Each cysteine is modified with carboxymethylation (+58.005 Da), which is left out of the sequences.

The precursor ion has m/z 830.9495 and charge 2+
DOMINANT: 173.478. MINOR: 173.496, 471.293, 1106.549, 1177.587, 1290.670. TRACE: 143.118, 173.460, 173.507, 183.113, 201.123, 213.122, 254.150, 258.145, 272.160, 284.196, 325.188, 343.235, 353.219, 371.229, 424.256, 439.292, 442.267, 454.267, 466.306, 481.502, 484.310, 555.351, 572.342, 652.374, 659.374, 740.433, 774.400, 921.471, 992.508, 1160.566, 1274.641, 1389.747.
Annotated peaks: 183.113 (b2-18) | 201.123 (b2) | 254.150 (b3-18) | 258.145 (internal-SAV) | 272.160 (b3) | 284.196 (internal-AVL) | 325.188 (internal-PNL) | 343.235 (a4) | 353.219 (b4-18) | 371.229 (b4) | 454.267 (y4-17) | 466.306 (b5-18) | 471.293 (y4) | 484.310 (b5) | 555.351 (b6) | 572.342 (y5) | 652.374 (b7-17) | 659.374 (y6) | 740.433 (b8) | 774.400 (y7) | 921.471 (y8) | 992.508 (y9) | 1106.549 (y10) | 1160.566 (y11-17) | 1177.587 (y11) | 1290.670 (y12) | 1389.747 (y13)
Best match: ISAVLANAFDSTPNLK
Confidence: high, 99%
Chemical formula: C74H121N19O24
Mass error: +0.8 ppm
Measured neutral mass: 1659.884 Da
Order not fixed by the main ion series: I1-S2, P13-K16

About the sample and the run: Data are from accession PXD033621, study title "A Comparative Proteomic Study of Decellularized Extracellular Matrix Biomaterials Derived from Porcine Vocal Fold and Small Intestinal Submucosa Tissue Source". This sample is of Sus scrofa origin. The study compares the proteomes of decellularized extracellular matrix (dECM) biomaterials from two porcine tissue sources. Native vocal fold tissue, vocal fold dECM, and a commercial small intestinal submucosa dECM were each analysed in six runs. The sample: material: small intestinal submucosa; treatment: decellularized (commercial). The proteins underwent trypsin digestion. Spectra from Orbitrap Fusion.